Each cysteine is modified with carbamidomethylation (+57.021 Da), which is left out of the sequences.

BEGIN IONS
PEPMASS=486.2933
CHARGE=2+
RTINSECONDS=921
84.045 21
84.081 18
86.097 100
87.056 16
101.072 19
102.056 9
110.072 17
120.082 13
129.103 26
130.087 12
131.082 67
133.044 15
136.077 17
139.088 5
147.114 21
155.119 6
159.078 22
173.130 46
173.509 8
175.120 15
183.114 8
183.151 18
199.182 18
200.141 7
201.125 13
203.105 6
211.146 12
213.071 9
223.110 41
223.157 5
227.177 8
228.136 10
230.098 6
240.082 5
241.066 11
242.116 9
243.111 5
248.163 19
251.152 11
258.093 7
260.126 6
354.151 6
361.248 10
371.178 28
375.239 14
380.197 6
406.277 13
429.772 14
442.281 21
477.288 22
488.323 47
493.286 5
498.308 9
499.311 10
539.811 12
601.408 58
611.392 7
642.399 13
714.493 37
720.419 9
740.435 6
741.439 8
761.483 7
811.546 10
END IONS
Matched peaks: y1 +R = 175.12 | y3 +VT = 375.24 | y4 +L = 488.32 | y5 +I = 601.41 | y6 +I = 714.49 | y7 +P = 811.55 | y7 2+ = 406.28 | b2 +CP = 258.09 | b3 +I = 371.18 | b2-H2O = 240.08 | a1 = 133.04 | a2 = 230.10 | precursor-H2O 2+ = 477.29 | immonium L/I = 86.10
Interpretation: CPIILVTR
Chance of being right: 0.99
Also possible: -
Chemical formula: C43H78N12O11S | Precursor error: +8.9 ppm | Share of listed intensity explained: 35% | Bonds covered: 6 of 7 | Peptide ends: one end was not made by the enzyme | Stretches of unproven order: V6-T7

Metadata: Sample source (organism): Saccharomyces cerevisiae. Protein cleavage by trypsin. Precursor fragmentation: HCD.